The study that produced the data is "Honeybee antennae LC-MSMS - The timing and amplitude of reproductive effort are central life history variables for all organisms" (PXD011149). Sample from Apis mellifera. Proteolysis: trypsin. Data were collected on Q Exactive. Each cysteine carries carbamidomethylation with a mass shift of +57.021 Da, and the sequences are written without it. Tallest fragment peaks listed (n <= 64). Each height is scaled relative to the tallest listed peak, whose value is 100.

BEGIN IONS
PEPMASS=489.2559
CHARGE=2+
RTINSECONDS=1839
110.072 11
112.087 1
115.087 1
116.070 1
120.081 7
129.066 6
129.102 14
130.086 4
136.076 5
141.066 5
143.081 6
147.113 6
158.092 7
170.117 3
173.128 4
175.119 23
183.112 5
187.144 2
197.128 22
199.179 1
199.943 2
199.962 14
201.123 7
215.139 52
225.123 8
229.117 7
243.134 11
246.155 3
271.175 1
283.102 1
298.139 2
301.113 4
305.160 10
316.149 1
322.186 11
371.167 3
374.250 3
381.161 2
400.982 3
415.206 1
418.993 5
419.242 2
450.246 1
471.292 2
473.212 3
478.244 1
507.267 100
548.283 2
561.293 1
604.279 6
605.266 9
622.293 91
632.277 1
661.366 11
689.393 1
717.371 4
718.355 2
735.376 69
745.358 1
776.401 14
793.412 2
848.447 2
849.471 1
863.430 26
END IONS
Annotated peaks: y1 = 175.119; y2 = 322.186; y3 = 450.246; y4 = 507.267; y5 = 622.293; y6 = 735.376; b2 = 243.134; y1-NH3 = 158.092; y2-NH3 = 305.160; y5-H2O = 604.279; y5-NH3 = 605.266; y6-H2O = 717.371; y6-NH3 = 718.355; b2-H2O = 225.123; a2 = 215.139; internal LD-CO = 201.123; internal LD = 229.117; internal DGQ = 301.113; immonium R-NH3 = 112.087; immonium F = 120.081
Peptide: ELLDGQFR
ID confidence: very high, 99%
Mods: none | Molecular formula: C43H68N12O14 | Precursor mass error: -0.6 ppm | Share of listed intensity explained: 67% | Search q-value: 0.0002 | Observed mass: 976.497 Da | Residues the ladder does not order: E1-L2